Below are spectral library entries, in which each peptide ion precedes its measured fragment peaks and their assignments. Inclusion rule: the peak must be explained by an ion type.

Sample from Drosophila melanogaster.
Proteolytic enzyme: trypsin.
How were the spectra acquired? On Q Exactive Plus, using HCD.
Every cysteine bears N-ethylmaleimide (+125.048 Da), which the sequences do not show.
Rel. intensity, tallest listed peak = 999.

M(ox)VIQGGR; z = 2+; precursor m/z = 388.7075
[
- 72.082   124 = imm V
- 84.045   45 = imm Q-17
- 86.097   535 = imm L/I
- 101.071   37 = imm Q
- 112.087   53 = imm R-17
- 158.093   39 = y1-17
- 175.119   184 = y1
- 183.113   45 = b2-64
- 219.116   999 = a2
- 242.150   70 = internal IQ
- 247.111   297 = b2
- 265.655   41 = y5(2+)
- 289.162   237 = y3
- 296.197   56 = b3-64
- 332.199   39 = a3
- 356.709   667 = p-64(2+)
- 360.195   158 = b3
- 380.194   106 = p-17(2+)
- 399.210   37 = y4-18
- 400.193   106 = y4-17
- 417.221   500 = y4
- 530.305   893 = y5
- 629.374   99 = y6
]
Assignment confidence: secure

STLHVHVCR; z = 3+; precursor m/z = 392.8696
[
- 86.097   999 = imm L/I
- 110.072   468 = imm H
- 161.092   390 = a2
- 175.119   213 = y1
- 189.087   227 = b2
- 320.155   91 = y4(2+)
- 330.177   103 = y7(3+)
- 350.219   130 = internal LHV
- 352.197   70 = internal TLH
- 363.859   96 = y8(3+)
- 369.689   194 = y5(2+)
- 386.865   102 = p-18(3+)
- 403.176   137 = y2
- 438.219   873 = y6(2+)
- 494.761   562 = y7(2+)
- 502.245   226 = y3
- 545.285   187 = y8(2+)
- 639.303   530 = y4
- 738.372   461 = y5
]
Assignment confidence: secure

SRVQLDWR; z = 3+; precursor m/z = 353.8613
[
- 84.045   188 = imm Q-17
- 86.097   999 = imm L/I
- 88.040   54 = imm D
- 101.072   42 = imm Q
- 112.087   34 = imm R-17
- 158.093   38 = y1-17
- 175.119   205 = y1
- 227.114   62 = b2-17
- 244.141   87 = b2
- 343.209   70 = b3
- 361.199   338 = y2
- 471.268   190 = b4
- 476.226   152 = y3
- 589.311   62 = y4
]
Assignment confidence: secure

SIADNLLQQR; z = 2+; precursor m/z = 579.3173
[
- 86.097   410 = imm L/I
- 87.056   74 = imm N
- 173.129   999 = a2
- 175.119   85 = y1
- 185.129   36 = internal IA
- 187.071   23 = internal AD
- 201.124   377 = b2
- 272.160   42 = b3
- 300.157   20 = internal IAD
- 301.115   51 = internal ADN
- 303.177   105 = y2
- 343.162   26 = internal DNL
- 369.178   28 = b4-18
- 386.228   15 = y6(2+)
- 387.188   15 = b4
- 431.237   180 = y3
- 484.204   53 = b5-17
- 544.321   287 = y4
- 596.305   27 = b6-18
- 597.284   24 = b6-17
- 657.405   99 = y5
- 771.447   174 = y6
- 886.474   212 = y7
- 940.484   39 = y8-17
- 957.511   590 = y8
]
Assignment confidence: secure